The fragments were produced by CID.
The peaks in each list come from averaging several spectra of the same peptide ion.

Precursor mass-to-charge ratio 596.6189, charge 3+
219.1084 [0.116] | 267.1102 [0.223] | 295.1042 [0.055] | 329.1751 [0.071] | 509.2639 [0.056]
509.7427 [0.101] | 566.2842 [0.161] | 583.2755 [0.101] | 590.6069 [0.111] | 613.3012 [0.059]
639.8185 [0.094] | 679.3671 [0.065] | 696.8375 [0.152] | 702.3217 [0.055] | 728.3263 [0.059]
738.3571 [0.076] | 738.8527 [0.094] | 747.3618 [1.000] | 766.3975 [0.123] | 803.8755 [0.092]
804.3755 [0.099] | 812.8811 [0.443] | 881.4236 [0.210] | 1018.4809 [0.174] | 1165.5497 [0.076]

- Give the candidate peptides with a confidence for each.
  YMTNLFHDSLGFGSAK
Est. probability: 0.99

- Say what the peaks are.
  267.11 a_2; 295.10 b_2; 329.18 internal TNL; 509.26 y_5; 509.74 y_10 2+; 566.28 y_6; 583.28 y_11 2+; 590.61 p-H2O 3+; 639.82 y_12 2+; 679.37 y_7; 696.84 y_13 2+; 738.36 y_14-H2O 2+; 738.85 y_14-NH3 2+; 747.36 y_14 2+; 766.40 y_8; 803.88 y_15-H2O 2+; 804.38 y_15-H2O 2+ iso1; 812.88 y_15 2+; 881.42 y_9; 1018.48 y_10; 1165.55 y_11

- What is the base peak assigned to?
  The peak at m/z 747.3618 comes from y_14 2+, that is, the last 14 residues (TNLFHDSLGFGSAK), charge 2+.

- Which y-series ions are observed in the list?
  y5, y6, y7, y8, y9, y10, y11, y12, y13, y14 and y15.